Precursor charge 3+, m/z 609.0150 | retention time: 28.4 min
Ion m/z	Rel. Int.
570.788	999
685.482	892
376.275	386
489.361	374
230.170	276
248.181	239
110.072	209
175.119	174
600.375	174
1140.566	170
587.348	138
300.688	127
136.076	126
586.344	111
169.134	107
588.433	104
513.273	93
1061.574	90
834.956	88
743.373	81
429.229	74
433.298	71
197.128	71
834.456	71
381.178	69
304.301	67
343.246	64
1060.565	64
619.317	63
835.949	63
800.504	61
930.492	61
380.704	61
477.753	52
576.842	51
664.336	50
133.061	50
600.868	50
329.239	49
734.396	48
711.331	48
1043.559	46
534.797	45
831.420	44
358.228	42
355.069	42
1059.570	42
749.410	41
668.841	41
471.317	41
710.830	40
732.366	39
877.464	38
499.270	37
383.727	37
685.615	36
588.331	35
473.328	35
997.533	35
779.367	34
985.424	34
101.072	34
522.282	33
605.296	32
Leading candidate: (tmt)-VRDC(cam)PPADPVIK(tmt) [very likely, 90%]
Molecular formula: C75[13C]8H139N19[15N]2O22S; Calculated mass: 1824.0333 Da; Cleavages seen: 10 of 11; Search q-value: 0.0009
Annotation:
169.134: PV-CO internal
197.128: PV internal
230.170: tag ion
300.688: b3^2
329.239: b1
343.246: y4^2
376.275: y1
380.704: b4^2
381.178: PPAD internal
429.229: b5^2
477.753: b6^2
489.361: y2
513.273: b7^2
570.788: b8^2
588.433: y3
600.375: b3
619.317: b9^2
668.841: b10^2
685.482: y4
743.373: b4-NH3
800.504: y5
1140.566: b8

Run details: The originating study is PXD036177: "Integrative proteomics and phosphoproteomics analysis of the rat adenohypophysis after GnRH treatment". Organism(s): Rattus norvegicus. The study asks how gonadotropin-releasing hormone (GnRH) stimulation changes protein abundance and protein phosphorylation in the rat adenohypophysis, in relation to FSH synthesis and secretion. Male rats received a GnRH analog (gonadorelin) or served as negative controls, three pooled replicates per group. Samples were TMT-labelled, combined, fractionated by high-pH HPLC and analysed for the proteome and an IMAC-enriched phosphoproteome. Conditions of this sample: material: adenohypophysis; multiplexed conditions: negative control and GnRH (gonadorelin) treated. Protease used: trypsin. The spectra come from Q Exactive HF, and fragmentation was by HCD.